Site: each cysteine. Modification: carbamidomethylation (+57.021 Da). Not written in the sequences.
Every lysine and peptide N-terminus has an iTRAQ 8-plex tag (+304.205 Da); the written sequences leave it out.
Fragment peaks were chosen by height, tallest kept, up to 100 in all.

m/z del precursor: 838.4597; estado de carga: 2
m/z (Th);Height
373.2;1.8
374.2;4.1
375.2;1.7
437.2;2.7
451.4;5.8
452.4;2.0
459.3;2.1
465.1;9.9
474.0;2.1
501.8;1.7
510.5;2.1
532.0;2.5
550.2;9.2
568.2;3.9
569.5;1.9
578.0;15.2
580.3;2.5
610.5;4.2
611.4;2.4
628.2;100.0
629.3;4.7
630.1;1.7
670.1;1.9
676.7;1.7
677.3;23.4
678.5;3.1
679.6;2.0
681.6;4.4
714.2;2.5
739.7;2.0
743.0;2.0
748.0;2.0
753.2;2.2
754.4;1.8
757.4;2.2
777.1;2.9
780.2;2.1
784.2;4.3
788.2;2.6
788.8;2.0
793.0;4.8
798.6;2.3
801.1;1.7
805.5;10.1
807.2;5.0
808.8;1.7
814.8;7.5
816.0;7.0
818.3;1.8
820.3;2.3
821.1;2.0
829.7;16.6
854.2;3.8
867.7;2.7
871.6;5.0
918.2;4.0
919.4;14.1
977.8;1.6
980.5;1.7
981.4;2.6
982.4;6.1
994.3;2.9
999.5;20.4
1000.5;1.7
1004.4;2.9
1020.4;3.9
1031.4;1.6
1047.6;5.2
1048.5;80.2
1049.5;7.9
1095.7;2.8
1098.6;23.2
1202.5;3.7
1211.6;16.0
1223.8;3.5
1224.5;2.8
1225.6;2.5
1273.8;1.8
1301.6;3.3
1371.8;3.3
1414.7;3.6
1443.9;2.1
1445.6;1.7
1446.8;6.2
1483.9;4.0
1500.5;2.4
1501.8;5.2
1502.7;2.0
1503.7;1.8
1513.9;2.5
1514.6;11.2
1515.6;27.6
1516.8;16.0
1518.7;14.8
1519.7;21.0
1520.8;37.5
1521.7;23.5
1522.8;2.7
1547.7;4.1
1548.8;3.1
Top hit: CLVQNEPGVLSR
ID confidence: confident, 99%
Mods: only the fixed ones
Theoretical neutral mass: 1674.9030 Da
Precursor mass error: +1.1 ppm
Cleavages seen: 10 of 11
Protein match: Acetolactate synthase small subunit, mitochondrial (ILV6, P25605)
Location: 82-93
Neutral mass: 1674.905 Da
Cleavage: one end was not made by the enzyme
Residues whose order the peaks leave open: P7-G8
Assignments:
437.2: a1
465.1: b1
550.2: a2
578.0: b2
628.2: y6
629.3: y6 13C
677.3: b3
757.4: y7
805.5: b4
919.4: b5
981.4: y9-H2O
982.4: y9-NH3
999.5: y9
1000.5: y9 13C
1048.5: b6
1049.5: b6 13C
1098.6: y10
1202.5: b8
1211.6: y11
1301.6: b9
1414.7: b10
1501.8: b11
1502.7: b11 13C

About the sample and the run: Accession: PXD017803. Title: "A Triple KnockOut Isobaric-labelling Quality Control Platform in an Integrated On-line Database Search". Sampled organism(s): Saccharomyces cerevisiae. Protease: trypsin. Peptide fragmentation: CID. MS2 resolution: low (0.5 m/z tolerance).